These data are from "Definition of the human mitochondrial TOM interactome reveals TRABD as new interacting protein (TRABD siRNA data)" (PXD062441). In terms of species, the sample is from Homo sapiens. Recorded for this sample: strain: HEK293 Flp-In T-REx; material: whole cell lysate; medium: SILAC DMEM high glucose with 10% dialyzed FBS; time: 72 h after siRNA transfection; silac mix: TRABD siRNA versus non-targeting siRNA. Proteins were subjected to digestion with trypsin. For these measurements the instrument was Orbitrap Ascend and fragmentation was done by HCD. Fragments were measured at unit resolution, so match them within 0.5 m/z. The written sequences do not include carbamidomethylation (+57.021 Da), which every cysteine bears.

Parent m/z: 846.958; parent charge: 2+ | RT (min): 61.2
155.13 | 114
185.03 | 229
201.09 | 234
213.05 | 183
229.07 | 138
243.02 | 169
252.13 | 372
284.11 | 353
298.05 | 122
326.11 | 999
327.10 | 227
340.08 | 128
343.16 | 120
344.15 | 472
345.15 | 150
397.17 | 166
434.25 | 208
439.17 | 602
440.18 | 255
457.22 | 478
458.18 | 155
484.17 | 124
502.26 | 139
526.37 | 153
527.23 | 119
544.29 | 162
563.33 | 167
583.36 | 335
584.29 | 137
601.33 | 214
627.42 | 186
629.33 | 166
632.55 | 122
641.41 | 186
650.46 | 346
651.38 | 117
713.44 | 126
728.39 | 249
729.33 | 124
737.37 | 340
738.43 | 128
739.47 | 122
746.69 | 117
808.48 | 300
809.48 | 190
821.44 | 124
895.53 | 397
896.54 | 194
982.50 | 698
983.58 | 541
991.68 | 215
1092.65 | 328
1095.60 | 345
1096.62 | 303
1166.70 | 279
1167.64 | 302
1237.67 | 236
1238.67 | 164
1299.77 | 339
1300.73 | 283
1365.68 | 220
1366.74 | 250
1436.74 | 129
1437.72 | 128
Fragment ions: y1 +K[Label:13C(6)15N(2)] = 155.13 | y2 +P = 252.13 | y5 +VVI = 563.33 | y7 +EE = 821.44 | y9 +GI = 991.68 | y10 +T = 1092.65 | b2 +VE = 229.07 | b5 +GTD = 502.26 | b6 +V = 601.33 | b5-H2O = 484.17 | b6-H2O = 583.36 | a2 = 201.09 | b6-H2O iso1 = 584.29
Likeliest peptide: VEGTDVTGIEEVVIPK[Label:13C(6)15N(2)] (very likely)
Modified residues: a heavy SILAC label on K16; Elemental formula: C68[13C]6H125N15[15N]2O27; Calculated mass: 1691.9073 Da; Explained intensity: 17%; Precursor neutral mass: 1691.901 Da; Stretches of unproven order: V1-E2, G3-D5, G8-I9, V12-I14